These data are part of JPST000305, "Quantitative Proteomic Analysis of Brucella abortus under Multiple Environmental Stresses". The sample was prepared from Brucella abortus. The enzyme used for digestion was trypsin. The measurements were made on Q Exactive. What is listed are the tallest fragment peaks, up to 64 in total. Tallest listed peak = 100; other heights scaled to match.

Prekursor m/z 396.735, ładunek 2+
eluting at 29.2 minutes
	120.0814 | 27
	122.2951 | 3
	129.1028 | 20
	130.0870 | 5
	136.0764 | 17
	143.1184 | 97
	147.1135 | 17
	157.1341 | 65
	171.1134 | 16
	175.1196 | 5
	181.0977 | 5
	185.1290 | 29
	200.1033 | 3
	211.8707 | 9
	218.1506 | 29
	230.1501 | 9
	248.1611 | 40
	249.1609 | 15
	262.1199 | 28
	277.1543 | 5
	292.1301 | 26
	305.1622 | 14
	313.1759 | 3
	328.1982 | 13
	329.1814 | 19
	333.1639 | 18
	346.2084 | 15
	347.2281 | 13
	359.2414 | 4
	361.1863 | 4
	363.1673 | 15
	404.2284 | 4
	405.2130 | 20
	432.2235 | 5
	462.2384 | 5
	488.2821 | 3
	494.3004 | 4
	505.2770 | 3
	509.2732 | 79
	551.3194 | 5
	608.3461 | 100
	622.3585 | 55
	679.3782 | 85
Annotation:
* 608.3461 = y6
* 679.3782 = y7
* 157.1341 = a2
* 248.1611 = y2
* 185.1290 = b2
* 262.1199 = int(GGF)
* 120.0814 = imm. F
* 405.2130 = int(GFVT)
* 129.1028 = y1-18
* 147.1135 = y1
* 347.2281 = y3
* 230.1501 = y2-18
* 130.0870 = y1-17
* 551.3194 = y5
* 361.1863 = int(GGFV)
* 494.3004 = y4
Possible peptides:
#1 LAGGFVTK | confident, 99%
Modified residues: none
Intensity explained: 49%
Bonds covered: 7 of 7
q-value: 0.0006
Neutral mass: 791.455 Da